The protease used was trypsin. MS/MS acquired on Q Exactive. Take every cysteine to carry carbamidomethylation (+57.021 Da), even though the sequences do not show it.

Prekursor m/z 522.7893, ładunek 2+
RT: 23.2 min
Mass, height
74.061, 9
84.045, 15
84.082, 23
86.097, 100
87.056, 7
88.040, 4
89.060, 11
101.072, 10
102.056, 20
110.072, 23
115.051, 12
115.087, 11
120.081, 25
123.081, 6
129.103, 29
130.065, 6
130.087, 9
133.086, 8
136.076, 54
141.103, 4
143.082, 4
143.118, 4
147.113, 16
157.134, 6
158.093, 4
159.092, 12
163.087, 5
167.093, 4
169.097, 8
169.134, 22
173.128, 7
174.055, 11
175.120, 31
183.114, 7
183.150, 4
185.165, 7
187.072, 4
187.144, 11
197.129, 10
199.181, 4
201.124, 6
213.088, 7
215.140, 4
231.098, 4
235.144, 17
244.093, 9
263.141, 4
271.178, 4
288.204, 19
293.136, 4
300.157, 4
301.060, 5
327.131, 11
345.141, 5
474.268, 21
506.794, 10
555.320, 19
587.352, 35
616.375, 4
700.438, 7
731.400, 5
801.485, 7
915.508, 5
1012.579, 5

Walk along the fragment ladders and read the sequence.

At charge 2+, a precursor m/z of 522.7893 gives a neutral mass of 1043.564 Da.

y ladder (C-terminus first), start = water + proton (19.018):
y1 175.120: +156.102 = R
y2 288.204: +113.084 = L/I
y ion 474.268: +186.064 = a gap (could be W, or A + D, or E + G, in either order)
y ion 587.352: +113.084 = L/I
y ion 700.438: +113.086 = L/I
y ion 801.485: +101.047 = T
Mass difference, last y ion to MH+: 243.09 = a gap (could be D + Q, or E + N, or G + W, in either order)

The b series is read from the N-terminus and starts from a proton (1.007):
b ion 115.051: +114.044 = possibly N, or G + G
b ion 244.093: +129.042 = E
b ion 345.141: +101.048 = T

Together the steps give [gap 114.044]ETLL[gap 186.064]LR, with each open stretch written as its mass. Read L as L or I.

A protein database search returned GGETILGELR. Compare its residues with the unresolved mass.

GG accounts for the 114.044 gap (calc. 114.043).
GE accounts for the 186.064 gap (calc. 186.064).
Peptide mass: 1043.561 Da (calculated).

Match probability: 0.99
Ion assignments:
175.120	y_1
288.204	y_2
474.268	y_4
587.352	y_5
700.438	y_6
801.485	y_7
115.051	b_2
244.093	b_3
345.141	b_4
158.093	y_1-NH3
271.178	y_2-NH3
327.131	b_4-H2O
87.056	a_2
300.157	int(LGE)
74.061	imm(T)
84.045	imm(E-H2O)
86.097	imm(L/I)
102.056	imm(E)